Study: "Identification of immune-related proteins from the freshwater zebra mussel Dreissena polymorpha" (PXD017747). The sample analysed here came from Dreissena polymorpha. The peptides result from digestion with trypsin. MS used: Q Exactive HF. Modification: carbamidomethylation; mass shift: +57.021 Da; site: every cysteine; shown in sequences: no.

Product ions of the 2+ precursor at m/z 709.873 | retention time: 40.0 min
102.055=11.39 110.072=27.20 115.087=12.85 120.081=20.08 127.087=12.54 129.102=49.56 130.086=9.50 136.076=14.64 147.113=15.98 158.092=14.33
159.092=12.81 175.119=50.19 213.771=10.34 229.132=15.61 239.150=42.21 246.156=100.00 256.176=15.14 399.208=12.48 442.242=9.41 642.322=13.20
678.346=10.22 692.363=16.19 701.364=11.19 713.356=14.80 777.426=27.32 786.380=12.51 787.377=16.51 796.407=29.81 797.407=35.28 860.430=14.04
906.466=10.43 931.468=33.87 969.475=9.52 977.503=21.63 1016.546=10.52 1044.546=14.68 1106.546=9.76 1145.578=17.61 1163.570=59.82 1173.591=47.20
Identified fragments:
175.119	y1 +R
246.156	y2 +A
777.426	y7
906.466	y8 +E
977.503	y9 +A
1106.546	y10 +E
1163.570	y11 +G
256.176	b2 +VR
442.242	b4 +GE
642.322	b6 +AE
713.356	b7 +A
860.430	b8 +F
931.468	b9 +A
1044.546	b10 +I
1173.591	b11 +E
158.092	y1-NH3
229.132	y2-NH3
239.150	b2-NH3
1016.546	a10
701.364	prec-NH3(2+)
102.055	E immonium
120.081	F immonium
Suggested sequence: VRGEAEAFAIEAR - confident, 99%
Modifications: none | Elemental formula: C61H99N19O20 | Monoisotopic mass: 1417.7314 Da | Share of listed intensity explained: 64% | Cleavages seen: 11 of 12 | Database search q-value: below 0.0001 | Taxon: Dreissena polymorpha | Order not shown by the fragments: V1-R2